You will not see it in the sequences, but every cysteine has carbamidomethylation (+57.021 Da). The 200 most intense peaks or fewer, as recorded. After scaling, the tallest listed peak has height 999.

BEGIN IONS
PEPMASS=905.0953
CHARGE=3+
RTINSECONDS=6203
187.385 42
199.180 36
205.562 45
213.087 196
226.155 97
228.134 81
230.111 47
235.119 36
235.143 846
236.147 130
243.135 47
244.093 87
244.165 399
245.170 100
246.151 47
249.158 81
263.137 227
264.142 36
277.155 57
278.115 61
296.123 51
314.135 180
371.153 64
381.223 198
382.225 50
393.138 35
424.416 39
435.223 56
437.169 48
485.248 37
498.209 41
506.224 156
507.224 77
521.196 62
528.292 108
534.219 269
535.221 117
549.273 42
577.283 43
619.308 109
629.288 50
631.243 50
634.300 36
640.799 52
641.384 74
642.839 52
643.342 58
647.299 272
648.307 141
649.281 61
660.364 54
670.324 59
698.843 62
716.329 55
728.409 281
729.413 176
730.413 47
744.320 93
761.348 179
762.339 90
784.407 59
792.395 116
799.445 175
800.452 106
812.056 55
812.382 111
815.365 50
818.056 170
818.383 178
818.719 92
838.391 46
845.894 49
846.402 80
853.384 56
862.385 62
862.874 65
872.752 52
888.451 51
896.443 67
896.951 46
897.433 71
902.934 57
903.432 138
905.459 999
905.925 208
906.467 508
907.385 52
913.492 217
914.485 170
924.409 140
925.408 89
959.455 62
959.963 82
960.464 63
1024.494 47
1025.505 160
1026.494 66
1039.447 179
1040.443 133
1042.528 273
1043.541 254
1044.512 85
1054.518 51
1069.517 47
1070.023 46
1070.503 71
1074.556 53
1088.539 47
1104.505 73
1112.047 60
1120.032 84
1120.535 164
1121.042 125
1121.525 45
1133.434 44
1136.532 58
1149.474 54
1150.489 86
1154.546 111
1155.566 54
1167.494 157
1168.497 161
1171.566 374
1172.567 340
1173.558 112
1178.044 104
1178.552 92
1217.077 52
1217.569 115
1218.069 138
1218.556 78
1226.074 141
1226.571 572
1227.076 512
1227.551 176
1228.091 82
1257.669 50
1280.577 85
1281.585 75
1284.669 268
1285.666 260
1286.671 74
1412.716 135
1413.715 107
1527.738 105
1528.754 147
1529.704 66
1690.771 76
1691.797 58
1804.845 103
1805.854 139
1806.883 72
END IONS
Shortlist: {"VYPDTGYINYDQLEENASLFHPK": "99%"}
Modified residues: none
Chemical formula: C124H177N29O40
Share of listed intensity explained: 57%
Bonds covered: 18 of 22
Residues whose order the peaks leave open: V1-Y2, P3-D4, G6-Y7, P22-K23
Labelled peaks: 213.087 [int(PD)], 226.155 [y(2)-H2O], 228.134 [int(IN)], 235.119 [int(HP)], 235.143 [a(2)], 236.147 [a(2) iso1], 243.135 [int(LE)], 244.093 [int(DQ)], 244.165 [y(2)], 245.170 [y(2) iso1], 249.158 [int(YI-CO)], 263.137 [b(2)], 264.142 [b(2) iso1], 277.155 [int(YI)], 278.115 [int(NY)], 296.123 [int(PDT-H2O)], 314.135 [int(PDT)], 371.153 [int(PDTG)], 381.223 [y(3)], 382.225 [y(3) iso1], 393.138 [int(NYD)], 435.223 [int(TGYI)], 437.169 [int(DTGY)], 485.248 [int(SLFH)], 506.224 [int(INYD)], 507.224 [int(INYD) iso1], 521.196 [int(NYDQ)], 528.292 [y(4)], 534.219 [int(PDTGY)], 535.221 [int(PDTGY) iso1], 577.283 [y(10)-H2O 2+], 641.384 [y(5)], 642.839 [y(11) 2+], 643.342 [y(11) 2+ iso1], 647.299 [int(PDTGYI)], 648.307 [int(PDTGYI) iso1], 728.409 [y(6)], 729.413 [y(6) iso1], 730.413 [y(6) iso2], 799.445 [y(7)], 800.452 [y(7) iso1], 845.894 [y(14) 2+], 846.402 [y(14) 2+ iso1], 902.934 [y(15) 2+], 913.492 [y(8)], 959.455 [y(16) 2+], 959.963 [y(16) 2+ iso1], 960.464 [y(16) 2+ iso2], 1025.505 [y(9)-NH3], 1042.528 [y(9)], 1069.517 [y(18) 2+], 1070.023 [y(18) 2+ iso1], 1120.032 [y(19) 2+], 1120.535 [y(19) 2+ iso1], 1121.042 [y(19) 2+ iso2], 1154.546 [y(10)-NH3], 1171.566 [y(10)], 1172.567 [y(10) iso1], 1217.077 [y(21)-H2O 2+], 1217.569 [y(21)-NH3 2+], 1218.069 [y(21)-NH3 2+ iso1], 1226.074 [y(21) 2+], 1226.571 [b(21)-H2O 2+], 1227.076 [b(21)-H2O 2+ iso1], 1284.669 [y(11)], 1285.666 [y(11) iso1], 1286.671 [y(11) iso2], 1412.716 [y(12)], 1413.715 [y(12) iso1], 1527.738 [y(13)], 1528.754 [y(13) iso1], 1804.845 [y(15)], 1805.854 [y(15) iso1]

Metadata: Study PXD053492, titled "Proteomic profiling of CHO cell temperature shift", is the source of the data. Sample species: Cricetulus griseus. Recorded for this sample: strain: CHO-K1 (monoclonal antibody producing); material: cells; medium: SFM-II; treatment: temperature shift to 31 °C. Proteins were proteolysed with trypsin. Fragment spectra were generated by HCD and measured on Orbitrap Eclipse.